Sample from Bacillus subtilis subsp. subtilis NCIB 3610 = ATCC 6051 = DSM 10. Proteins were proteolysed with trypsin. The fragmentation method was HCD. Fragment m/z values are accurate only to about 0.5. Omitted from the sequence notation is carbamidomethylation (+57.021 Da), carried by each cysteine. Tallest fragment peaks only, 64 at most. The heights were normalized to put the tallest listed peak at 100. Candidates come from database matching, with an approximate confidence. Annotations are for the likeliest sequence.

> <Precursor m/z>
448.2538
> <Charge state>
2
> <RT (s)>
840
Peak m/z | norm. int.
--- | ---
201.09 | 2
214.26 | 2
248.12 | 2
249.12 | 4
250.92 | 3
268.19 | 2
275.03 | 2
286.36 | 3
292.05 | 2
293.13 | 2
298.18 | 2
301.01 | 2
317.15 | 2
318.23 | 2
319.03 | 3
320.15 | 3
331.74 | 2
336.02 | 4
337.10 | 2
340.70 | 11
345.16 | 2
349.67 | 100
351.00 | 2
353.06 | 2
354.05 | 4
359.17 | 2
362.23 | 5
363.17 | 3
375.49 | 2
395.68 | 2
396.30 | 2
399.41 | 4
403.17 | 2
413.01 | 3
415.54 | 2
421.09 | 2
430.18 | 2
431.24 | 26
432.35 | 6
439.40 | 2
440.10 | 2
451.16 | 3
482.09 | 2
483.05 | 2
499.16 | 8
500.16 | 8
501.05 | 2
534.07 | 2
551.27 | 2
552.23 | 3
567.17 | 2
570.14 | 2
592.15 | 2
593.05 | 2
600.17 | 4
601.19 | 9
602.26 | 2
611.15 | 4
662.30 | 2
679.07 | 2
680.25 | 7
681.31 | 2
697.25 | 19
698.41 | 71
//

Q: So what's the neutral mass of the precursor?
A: Evaluating 2 × (m/z − 1.00728) gives 894.493 Da.

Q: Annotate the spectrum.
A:
m/z 248.12: y2
m/z 345.16: y3-NH3
m/z 349.67: y6 2+
m/z 362.23: y3
m/z 499.16: y4
m/z 600.17: y5
m/z 680.25: y6-NH3
m/z 681.31: y6-NH3 isotope
m/z 697.25: y6

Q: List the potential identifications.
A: VVPTHNTK
Probability correct: 98%

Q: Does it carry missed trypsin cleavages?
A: Missed cleavages: none.